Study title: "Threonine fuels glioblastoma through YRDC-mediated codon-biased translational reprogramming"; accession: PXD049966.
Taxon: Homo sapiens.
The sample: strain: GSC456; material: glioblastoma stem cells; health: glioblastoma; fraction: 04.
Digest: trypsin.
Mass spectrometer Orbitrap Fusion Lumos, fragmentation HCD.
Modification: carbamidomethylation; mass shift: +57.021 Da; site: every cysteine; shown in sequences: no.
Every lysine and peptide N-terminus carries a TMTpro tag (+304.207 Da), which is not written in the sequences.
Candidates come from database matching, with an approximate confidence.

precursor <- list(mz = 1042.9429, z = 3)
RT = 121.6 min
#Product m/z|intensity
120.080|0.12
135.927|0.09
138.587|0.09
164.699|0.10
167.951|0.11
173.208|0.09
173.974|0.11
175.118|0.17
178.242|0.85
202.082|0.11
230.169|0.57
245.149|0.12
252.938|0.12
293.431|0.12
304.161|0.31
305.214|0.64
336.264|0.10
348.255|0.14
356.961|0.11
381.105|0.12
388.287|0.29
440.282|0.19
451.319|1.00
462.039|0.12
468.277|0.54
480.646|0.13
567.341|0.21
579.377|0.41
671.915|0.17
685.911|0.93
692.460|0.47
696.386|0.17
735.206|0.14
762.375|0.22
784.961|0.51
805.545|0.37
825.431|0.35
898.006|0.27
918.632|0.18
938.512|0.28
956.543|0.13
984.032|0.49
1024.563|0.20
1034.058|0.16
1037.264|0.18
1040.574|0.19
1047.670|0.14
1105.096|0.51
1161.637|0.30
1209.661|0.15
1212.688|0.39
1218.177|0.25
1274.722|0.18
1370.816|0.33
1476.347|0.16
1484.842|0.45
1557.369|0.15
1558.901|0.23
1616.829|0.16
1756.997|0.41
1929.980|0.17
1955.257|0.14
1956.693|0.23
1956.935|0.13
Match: YVEELKPTPEGDLEILLQK [99%]
Chemical formula: C125[13C]21H239N25[15N]6O42 | Theoretical neutral mass: 3125.8046 Da | Error: +0.7 ppm | Share of listed intensity explained: 58% | Bond coverage: 15 of 18 | Protein: Beta-lactoglobulin (LGB, P02754) | Organism: Bos taurus | Termini: one end was not made by the enzyme | Stretches of unproven order: P7-T8, P9-E10, G11-D12
Ion assignments:
m/z 305.214: tag ion
m/z 440.282: a1
m/z 451.319: y1
m/z 468.277: b1
m/z 567.341: b2
m/z 579.377: y2
m/z 685.911: b6²⁺
m/z 692.460: y3
m/z 696.386: b3
m/z 784.961: b8²⁺
m/z 805.545: y4
m/z 825.431: b4
m/z 898.006: b10²⁺
m/z 918.632: y5
m/z 938.512: b5
m/z 984.032: b12²⁺
m/z 1037.264: parent-NH3³⁺
m/z 1040.574: b13²⁺
m/z 1047.670: y6
m/z 1105.096: b14²⁺
m/z 1161.637: b15²⁺
m/z 1209.661: b16-NH3²⁺
m/z 1218.177: b16²⁺
m/z 1274.722: b17²⁺
m/z 1370.816: b6
m/z 1558.901: y11
m/z 1756.997: y13